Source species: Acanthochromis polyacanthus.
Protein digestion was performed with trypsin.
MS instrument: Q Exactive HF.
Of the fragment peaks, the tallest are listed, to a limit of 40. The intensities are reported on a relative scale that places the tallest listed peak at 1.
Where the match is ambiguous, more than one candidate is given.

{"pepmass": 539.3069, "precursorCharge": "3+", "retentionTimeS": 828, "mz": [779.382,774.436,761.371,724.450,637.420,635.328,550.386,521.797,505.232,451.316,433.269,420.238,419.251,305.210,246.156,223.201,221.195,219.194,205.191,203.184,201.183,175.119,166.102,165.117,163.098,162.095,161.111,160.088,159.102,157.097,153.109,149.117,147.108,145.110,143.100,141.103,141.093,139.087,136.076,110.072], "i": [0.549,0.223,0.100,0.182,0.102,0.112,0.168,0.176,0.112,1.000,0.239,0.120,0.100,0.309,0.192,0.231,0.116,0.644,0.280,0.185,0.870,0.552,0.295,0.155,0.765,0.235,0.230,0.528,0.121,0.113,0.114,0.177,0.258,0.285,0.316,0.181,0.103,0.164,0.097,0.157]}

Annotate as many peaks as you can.
451.316 [y1] | 550.386 [y2] | 637.420 [y3] | 724.450 [y4] | 433.269 [b1] | 635.328 [b3] | 779.382 [b5] | 761.371 [b5-H2O] | 305.210 [whole tag]

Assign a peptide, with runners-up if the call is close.
[+304.2054]-QSDSGISSVK[+304.2054] - 99%

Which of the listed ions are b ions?
b1, b3 and b5.

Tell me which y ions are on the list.
y1, y2, y3 and y4.

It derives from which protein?
Dolichyl-diphosphooligosaccharide--protein glycosyltransferase subunit 1 (A0A3Q1ECQ9), residues 262 to 271.